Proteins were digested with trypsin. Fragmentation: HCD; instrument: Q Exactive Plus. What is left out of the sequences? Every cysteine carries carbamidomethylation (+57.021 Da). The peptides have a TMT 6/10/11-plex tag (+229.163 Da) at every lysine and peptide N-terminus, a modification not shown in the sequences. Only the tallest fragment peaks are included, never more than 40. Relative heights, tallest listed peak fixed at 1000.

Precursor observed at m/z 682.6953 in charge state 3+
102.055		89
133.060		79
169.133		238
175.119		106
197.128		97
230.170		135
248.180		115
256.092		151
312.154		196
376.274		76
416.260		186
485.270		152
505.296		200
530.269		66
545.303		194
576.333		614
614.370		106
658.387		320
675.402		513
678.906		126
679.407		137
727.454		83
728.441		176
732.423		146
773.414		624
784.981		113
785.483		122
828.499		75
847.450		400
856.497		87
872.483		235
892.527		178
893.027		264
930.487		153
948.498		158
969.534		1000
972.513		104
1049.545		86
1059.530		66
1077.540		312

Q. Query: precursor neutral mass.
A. Mass (neutral) 2045.064 Da, computed as (m/z − 1.00728) × 3.

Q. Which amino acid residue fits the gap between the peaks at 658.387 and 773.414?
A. The difference is 115.027, which corresponds to aspartate (D), residue mass 115.027.

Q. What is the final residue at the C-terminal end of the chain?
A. Arginine, symbol R.

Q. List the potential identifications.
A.
1. FQAVGDTEPVDIEGALR	99%

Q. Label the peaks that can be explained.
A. 102.055 (Imm-E), 169.133 (PV-CO internal), 175.119 (y1+), 197.128 (PV internal), 230.170 (tag ion), 312.154 (PVD internal), 416.260 (y4+), 485.270 (y9++), 505.296 (b2+), 545.303 (y5+), 576.333 (b3+), 658.387 (y6+), 675.402 (b4+), 732.423 (b5+), 773.414 (y7+), 847.450 (b6+), 872.483 (y8+), 930.487 (b7-H2O+), 948.498 (b7+), 969.534 (y9+), 1049.545 (a8+), 1059.530 (b8-H2O+), 1077.540 (b8+)

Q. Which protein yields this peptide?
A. Histone acetyltransferase type B catalytic subunit (CTHT_0069790, G0SHF0, Chaetomium thermophilum), residues 77 to 93.

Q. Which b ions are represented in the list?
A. b2, b3, b4, b5, b6, b7 and b8.

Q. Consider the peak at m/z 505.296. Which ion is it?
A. The ion observed at m/z 505.296 is b2+. It represents the first 2 residues (FQ), charge 1+.

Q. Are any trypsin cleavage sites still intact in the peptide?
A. Zero missed sites.